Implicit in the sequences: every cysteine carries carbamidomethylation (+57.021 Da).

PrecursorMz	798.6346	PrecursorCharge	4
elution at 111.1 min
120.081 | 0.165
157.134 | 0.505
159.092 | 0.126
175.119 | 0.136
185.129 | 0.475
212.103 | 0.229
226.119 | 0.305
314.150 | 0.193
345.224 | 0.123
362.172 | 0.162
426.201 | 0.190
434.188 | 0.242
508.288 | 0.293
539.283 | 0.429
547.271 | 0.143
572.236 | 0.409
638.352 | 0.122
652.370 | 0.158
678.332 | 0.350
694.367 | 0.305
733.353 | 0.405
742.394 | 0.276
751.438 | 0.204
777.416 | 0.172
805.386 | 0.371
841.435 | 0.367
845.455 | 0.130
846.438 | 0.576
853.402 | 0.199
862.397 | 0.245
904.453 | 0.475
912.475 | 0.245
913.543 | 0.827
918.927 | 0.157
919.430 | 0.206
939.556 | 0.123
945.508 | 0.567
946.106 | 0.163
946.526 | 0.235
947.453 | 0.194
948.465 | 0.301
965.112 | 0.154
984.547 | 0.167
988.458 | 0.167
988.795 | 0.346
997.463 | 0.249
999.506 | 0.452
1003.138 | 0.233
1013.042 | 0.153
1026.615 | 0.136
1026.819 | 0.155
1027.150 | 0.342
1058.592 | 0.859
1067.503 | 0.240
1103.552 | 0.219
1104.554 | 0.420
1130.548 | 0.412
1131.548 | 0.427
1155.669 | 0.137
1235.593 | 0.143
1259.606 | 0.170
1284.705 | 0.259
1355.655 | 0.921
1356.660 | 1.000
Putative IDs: {"IAATMENAQKGEIMPNIPQMSAFWYAVR with an aluminium ion in place of three protons (+23.958 Da) (unlocalised)": "90%"}
Protein match: Maltose/maltodextrin-binding periplasmic protein (malE, P0AEX9) | Organism: Escherichia coli | Precursor neutral mass: 3190.509 Da
Interpreted peaks:
y1+	175.119
y3+	345.224
y4+	508.288
y5+	694.367
y6+	841.435
y7+	912.475
y8+	999.506
y9+	1130.548
y11+	1355.655
y11++	678.332
y18++	1067.503
y19++	1131.548
y26+++	1003.138
y27+++	1026.819
b2+	185.129
b16++	862.397
b17++	918.927
a2+	157.134
immonium F	120.081
immonium W	159.092
b17++ iso1	919.430
y27+++ iso1	1027.150
y11+ iso1	1356.660

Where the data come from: Source organism: Homo sapiens. Conditions of this sample: material: recombinant DNMT3A1 (1-427) in complex with H3Kc36me2 nucleosomes; treatment: EDC/sulfo-NHS cross-linking; extract: gel bands above DNMT3A1 1-427, tryptic digest. Digestion protease: trypsin. Source instrument: Orbitrap Fusion Lumos.